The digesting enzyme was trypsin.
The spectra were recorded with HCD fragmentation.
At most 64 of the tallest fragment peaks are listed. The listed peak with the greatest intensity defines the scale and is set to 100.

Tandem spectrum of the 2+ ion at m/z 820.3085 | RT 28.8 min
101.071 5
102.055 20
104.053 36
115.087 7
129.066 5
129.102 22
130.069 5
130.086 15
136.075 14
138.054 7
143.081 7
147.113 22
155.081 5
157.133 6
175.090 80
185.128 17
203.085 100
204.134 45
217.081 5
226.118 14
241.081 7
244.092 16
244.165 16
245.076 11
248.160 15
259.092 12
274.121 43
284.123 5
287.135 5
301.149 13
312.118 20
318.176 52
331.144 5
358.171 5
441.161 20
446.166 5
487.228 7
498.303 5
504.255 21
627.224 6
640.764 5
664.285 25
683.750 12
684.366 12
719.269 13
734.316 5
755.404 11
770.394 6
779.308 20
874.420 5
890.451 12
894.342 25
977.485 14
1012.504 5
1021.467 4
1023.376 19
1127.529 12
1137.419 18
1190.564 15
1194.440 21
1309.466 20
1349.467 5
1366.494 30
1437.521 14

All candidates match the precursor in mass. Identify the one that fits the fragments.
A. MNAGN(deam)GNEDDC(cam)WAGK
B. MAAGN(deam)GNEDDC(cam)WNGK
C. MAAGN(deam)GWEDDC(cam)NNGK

Answer: B

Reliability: 0.99
What each peak is:
147.113	y(1)
204.134	y(2)
318.176	y(3)
504.255	y(4)
664.285	y(5)
779.308	y(6)
894.342	y(7)
1023.376	y(8)
1137.419	y(9)
1194.440	y(10)
1309.466	y(11)
1366.494	y(12)
683.750	y(12)^2
1437.521	y(13)
719.269	y(13)^2
203.085	b(2)
274.121	b(3)
331.144	b(4)
446.166	b(5)
129.102	y(1)-H2O
130.086	y(1)-NH3
301.149	y(3)-NH3
487.228	y(4)-NH3
1349.467	y(12)-NH3
175.090	a(2)
101.071	internal AG-CO
115.087	internal AA-CO
129.066	internal AG
143.081	internal AA
217.081	internal ED-CO
244.092	internal NE
245.076	internal ED
102.055	imm E
104.053	imm M